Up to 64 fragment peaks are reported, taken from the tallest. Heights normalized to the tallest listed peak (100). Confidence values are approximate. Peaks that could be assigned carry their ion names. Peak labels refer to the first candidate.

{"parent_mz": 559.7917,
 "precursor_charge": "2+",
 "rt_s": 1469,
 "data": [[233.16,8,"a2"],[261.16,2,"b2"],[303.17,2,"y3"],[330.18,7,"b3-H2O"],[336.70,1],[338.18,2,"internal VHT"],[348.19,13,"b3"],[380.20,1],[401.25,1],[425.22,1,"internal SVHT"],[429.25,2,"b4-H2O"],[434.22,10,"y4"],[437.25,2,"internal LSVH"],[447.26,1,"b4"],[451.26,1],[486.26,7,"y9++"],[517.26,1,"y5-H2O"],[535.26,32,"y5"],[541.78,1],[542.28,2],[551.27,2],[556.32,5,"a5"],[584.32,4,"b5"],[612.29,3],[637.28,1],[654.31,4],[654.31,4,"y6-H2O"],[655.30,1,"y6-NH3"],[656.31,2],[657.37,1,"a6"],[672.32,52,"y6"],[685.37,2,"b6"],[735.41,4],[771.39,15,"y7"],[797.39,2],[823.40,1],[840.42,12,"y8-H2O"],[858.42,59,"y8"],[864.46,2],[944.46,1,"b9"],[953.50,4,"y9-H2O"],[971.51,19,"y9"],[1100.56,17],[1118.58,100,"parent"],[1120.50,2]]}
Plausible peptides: {"FLSVHTMGAR": 0.99}
Mods: none
Chemical formula: C49H79N15O13S
Precursor error: -1.3 ppm
Matched intensity: 88%
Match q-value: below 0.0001
Protein: NADH-ubiquinone oxidoreductase subunit (CCNA_03718, A0A0H3CCA7)
Location: 89-98
Protein's organism: Caulobacter vibrioides
Measured neutral mass: 1117.569 Da
Residues whose order the peaks leave open: G8-A9

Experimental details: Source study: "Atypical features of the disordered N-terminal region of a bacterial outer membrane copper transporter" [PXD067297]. The analysed material came from Caulobacter vibrioides NA1000. Experimental condition: strain: NA1000; medium: PYE. Enzymatic digestion was performed using trypsin. The peptides were measured on timsTOF Pro.